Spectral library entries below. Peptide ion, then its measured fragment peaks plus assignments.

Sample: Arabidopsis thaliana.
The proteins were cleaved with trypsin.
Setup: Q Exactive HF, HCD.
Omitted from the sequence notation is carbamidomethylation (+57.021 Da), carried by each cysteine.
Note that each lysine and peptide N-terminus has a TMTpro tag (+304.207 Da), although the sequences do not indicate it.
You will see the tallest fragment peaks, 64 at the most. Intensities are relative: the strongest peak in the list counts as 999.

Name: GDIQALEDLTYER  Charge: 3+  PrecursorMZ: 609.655
1109.559 | 59 <y9>
945.569 | 86
925.427 | 200 <y7>
830.531 | 62
823.459 | 66
796.391 | 127 <y6>
789.440 | 150 <b5>
784.458 | 71
718.410 | 130 <b4>
717.447 | 265
681.360 | 135 <y5>
645.426 | 67
623.370 | 129
604.362 | 278
590.345 | 248 <b3>
568.273 | 102 <y4>
566.347 | 73
564.405 | 103
522.357 | 82
521.290 | 86
508.341 | 140
491.281 | 153
477.263 | 638 <b2>
475.319 | 108
451.320 | 460
434.256 | 87
418.994 | 132
415.037 | 106
400.171 | 141
388.287 | 70
376.251 | 88
373.081 | 57
355.070 | 999
344.975 | 87
329.135 | 115
307.199 | 78
305.213 | 150 <cleaved tag>
301.774 | 149
299.062 | 309
285.010 | 295
282.181 | 97
245.078 | 151
243.134 | 64
239.095 | 297
230.171 | 198
229.119 | 103
227.103 | 96
209.092 | 60
200.092 | 61
197.129 | 69
185.128 | 60
183.149 | 58
182.082 | 58
175.119 | 437 <y1>
172.097 | 57
171.113 | 65
169.097 | 213
167.056 | 118
141.102 | 117
136.076 | 454 <Y immonium>
120.081 | 314
104.053 | 62
102.055 | 221 <E immonium>
101.072 | 258 <Q immonium>
Estimated probability: 99%

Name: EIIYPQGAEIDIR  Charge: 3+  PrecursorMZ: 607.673
1074.582 | 50
999.546 | 104
998.528 | 212 <y9>
959.530 | 169
901.470 | 142 <y8>
884.460 | 85
823.486 | 150 <b4>
802.419 | 70
784.406 | 48
774.453 | 696
773.415 | 298 <y7>
701.369 | 50
700.365 | 50
677.402 | 64
660.425 | 664 <b3>
632.431 | 102 <a3>
631.341 | 90
589.397 | 60
550.390 | 65
547.341 | 607 <b2>
519.346 | 89 <a2>
508.341 | 56
468.277 | 98
451.320 | 931
435.266 | 53
434.257 | 412 <b1>
428.241 | 134
427.739 | 57
388.287 | 86
340.187 | 77
329.182 | 190
312.156 | 140
311.171 | 121
305.214 | 201 <cleaved tag>
301.786 | 56
288.203 | 763 <y2>
286.139 | 53
283.140 | 61 <int(PQG)>
271.176 | 68 <y2-NH3>
255.134 | 273
247.129 | 125
232.177 | 88
230.170 | 289
227.139 | 281
227.103 | 109
226.119 | 186 <int(PQ)>
219.630 | 144
216.098 | 49
201.124 | 51
199.108 | 61
198.124 | 68 <int(PQ-CO)>
175.119 | 370 <y1>
159.092 | 64
158.093 | 61 <y1-NH3>
151.855 | 52
151.849 | 58
136.076 | 999 <Y immonium>
120.081 | 152
119.049 | 62
115.087 | 144
114.055 | 55
112.112 | 112
102.055 | 78 <E immonium>
101.071 | 71 <Q immonium>
Estimated probability: 99%

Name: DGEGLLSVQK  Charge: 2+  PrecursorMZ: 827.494
1499.862 | 343
1498.857 | 302
1497.856 | 202
1496.853 | 123
1495.854 | 109
1494.843 | 75
1481.845 | 69
1480.848 | 63
1434.723 | 84
1432.717 | 50
1234.735 | 55 <y9>
1204.671 | 120
1203.655 | 75 <b9>
1091.589 | 178
1075.598 | 70 <b8>
1057.587 | 83 <b8-H2O>
1048.676 | 54 <y7>
978.506 | 286
976.526 | 158 <b7>
958.514 | 116 <b7-H2O>
950.513 | 61
906.595 | 89
889.494 | 210 <b6>
878.570 | 81 <y5>
876.493 | 321
850.446 | 77
805.458 | 271
795.425 | 88
777.467 | 73
776.410 | 297 <b5>
765.479 | 231 <y4>
749.401 | 257
748.414 | 133 <a5>
743.428 | 95
692.372 | 325
678.444 | 125 <y3>
677.487 | 114
663.327 | 171 <b4>
635.350 | 103
634.373 | 69
614.383 | 172
606.306 | 154 <b3>
579.379 | 273 <y2>
564.404 | 243
562.353 | 71 <y2-NH3>
536.281 | 143
505.331 | 67
455.189 | 51
451.320 | 999 <y1>
438.162 | 52
420.241 | 312 <b1>
418.298 | 247
390.304 | 129
388.288 | 144
376.252 | 127
348.257 | 59
341.146 | 61
305.214 | 415 <cleaved tag>
248.194 | 55
232.177 | 141
230.170 | 660
227.103 | 70
175.119 | 62
173.150 | 69
Estimated probability: 90%

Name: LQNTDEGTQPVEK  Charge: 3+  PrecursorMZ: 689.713
1163.586 | 70 <b8>
1145.564 | 98
1062.535 | 191 <b7>
1005.514 | 218 <b6>
1004.497 | 62
956.500 | 82
891.412 | 210
890.409 | 157
887.517 | 73 <y5-NH3>
876.474 | 438 <b5>
820.377 | 137
819.373 | 98
776.485 | 999 <y4>
761.448 | 204 <b4>
679.431 | 304 <y3>
660.400 | 316 <b3>
658.352 | 132
632.396 | 171
603.299 | 196
602.289 | 187
580.363 | 850 <y2>
562.353 | 149 <y2-H2O>
546.357 | 531 <b2>
520.305 | 357
517.367 | 183
508.341 | 63
502.331 | 85
462.294 | 70
451.320 | 711 <y1>
443.770 | 68 <y5-H2O 2+>
430.228 | 92
429.737 | 69
418.298 | 890 <b1>
405.284 | 84
404.282 | 67
390.304 | 170 <a1>
388.746 | 180 <y4 2+>
388.288 | 185
381.227 | 74
372.222 | 64
357.123 | 72
312.178 | 66
305.214 | 383 <cleaved tag>
284.124 | 66
270.109 | 63
269.125 | 115
258.055 | 167
245.077 | 155 <int(DE)>
232.177 | 70
232.140 | 60
230.171 | 313
217.082 | 111 <int(TD)>
198.087 | 61
197.129 | 203 <int(PV)>
175.119 | 252
169.134 | 450 <int(PV-CO)>
169.061 | 75
159.077 | 102 <int(GT)>
158.093 | 104
141.066 | 79 <int(GT-H2O)>
136.076 | 234
110.072 | 99
102.055 | 142 <E immonium>
101.071 | 196 <Q immonium>
Estimated probability: 99%